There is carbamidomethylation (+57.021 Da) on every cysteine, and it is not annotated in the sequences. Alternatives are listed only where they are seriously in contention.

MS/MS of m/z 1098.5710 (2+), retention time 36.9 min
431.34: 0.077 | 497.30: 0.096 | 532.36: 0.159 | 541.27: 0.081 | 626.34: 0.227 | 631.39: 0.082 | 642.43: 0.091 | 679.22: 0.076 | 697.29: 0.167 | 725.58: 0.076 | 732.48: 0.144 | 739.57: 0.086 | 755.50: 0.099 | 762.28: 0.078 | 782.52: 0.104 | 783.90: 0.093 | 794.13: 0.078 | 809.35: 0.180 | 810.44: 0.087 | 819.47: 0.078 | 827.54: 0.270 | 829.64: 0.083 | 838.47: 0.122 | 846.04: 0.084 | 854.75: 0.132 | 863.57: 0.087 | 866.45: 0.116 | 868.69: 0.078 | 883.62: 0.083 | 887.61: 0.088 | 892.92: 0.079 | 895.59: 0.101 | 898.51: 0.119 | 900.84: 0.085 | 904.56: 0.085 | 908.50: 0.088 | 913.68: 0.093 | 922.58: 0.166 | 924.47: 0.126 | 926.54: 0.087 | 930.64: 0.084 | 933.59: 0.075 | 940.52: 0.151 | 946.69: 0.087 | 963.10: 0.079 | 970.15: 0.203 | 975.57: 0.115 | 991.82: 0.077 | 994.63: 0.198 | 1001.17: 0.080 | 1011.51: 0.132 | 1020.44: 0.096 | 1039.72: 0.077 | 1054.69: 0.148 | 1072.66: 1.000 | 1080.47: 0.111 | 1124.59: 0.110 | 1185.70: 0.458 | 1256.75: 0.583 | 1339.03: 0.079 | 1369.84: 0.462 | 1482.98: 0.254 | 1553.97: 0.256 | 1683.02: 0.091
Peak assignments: y4 = 431.34, y5 = 532.36, y6 = 631.39, y7 = 732.48, y9 = 975.57, y10 = 1072.66, y11 = 1185.70, y12 = 1256.75, y13 = 1369.84, y14 = 1482.98, y15 = 1553.97, y16 = 1683.02, b9 = 827.54, b10 = 940.52, b11 = 1011.51, b12 = 1124.59, y10-H2O = 1054.69, b6-NH3 = 497.30, b7-NH3 = 626.34, b8-NH3 = 697.29, b9-H2O = 809.35, b10-H2O = 922.58
Candidate: GGGPMNEALLALPNETVTGQVK
Conf.: very high
Mass error: +0.8 ppm | Share of listed intensity explained: 57% | Bonds covered: 12 of 21 | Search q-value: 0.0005 | Measured neutral mass: 2195.127 Da

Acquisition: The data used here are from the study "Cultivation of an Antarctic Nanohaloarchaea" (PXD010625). Sample conditions: run type: fraction series; organism: Candidatus Nanohaloarchaeum antarcticus with Halorubrum lacusprofundi (enrichment co-culture); material: cells (whole cell protein extract); extract: SDS-PAGE gel slice, in-gel trypsin digest; fraction: gel slice 175-315 kDa. Digestion protease: trypsin. Measurements were performed with Orbitrap Fusion Lumos as the instrument. Low-resolution MS/MS; allow 0.5 m/z on fragment masses.